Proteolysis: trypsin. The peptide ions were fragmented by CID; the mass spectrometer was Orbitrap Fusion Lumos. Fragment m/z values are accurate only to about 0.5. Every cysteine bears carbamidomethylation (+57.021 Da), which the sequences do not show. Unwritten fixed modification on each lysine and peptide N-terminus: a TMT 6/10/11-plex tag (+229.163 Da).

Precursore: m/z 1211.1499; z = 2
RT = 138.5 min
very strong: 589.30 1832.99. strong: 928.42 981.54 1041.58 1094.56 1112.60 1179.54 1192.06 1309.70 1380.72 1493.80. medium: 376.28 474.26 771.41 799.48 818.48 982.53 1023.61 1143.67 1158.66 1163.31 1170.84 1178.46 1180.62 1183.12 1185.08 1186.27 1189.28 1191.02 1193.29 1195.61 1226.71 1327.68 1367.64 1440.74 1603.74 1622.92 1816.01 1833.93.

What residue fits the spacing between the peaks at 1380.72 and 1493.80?
Taking the difference yields 113.08, in agreement with leucine or isoleucine (L/I), residue mass 113.08.

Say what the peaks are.
376.28 [y1+ +K]; 818.48 [y5+]; 981.54 [y6+ +Y]; 1195.61 [y8+ +TL]; 1309.70 [y9+ +N]; 1380.72 [y10+ +A]; 1493.80 [y11+ +L]; 1622.92 [y12+ +E]; 1832.99 [y14+ +PL]; 474.26 [b2+ +DE]; 589.30 [b3+ +D]; 799.48 [b5+ +PL]; 928.42 [b6+ +E]; 1041.58 [b7+ +L]; 1112.60 [b8+ +A]; 1226.71 [b9+ +N]; 1327.68 [b10+ +T]; 1440.74 [b11+ +L]; 1603.74 [b12+ +Y]; 1816.01 [y14-NH3+]; 1023.61 [b7-H2O+]; 771.41 [a5+]; 1094.56 [y7+ or b8-H2O+]; 982.53 [y6+ iso1]; 1833.93 [y14+ iso1]

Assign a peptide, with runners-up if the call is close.
DEDPLELANTLYNNTIK
ID confidence: very high

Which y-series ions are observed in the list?
y1, y5, y6, y8, y9, y10, y11, y12 and y14.

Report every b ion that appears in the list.
b2, b3, b5, b6, b7, b8, b9, b10, b11 and b12.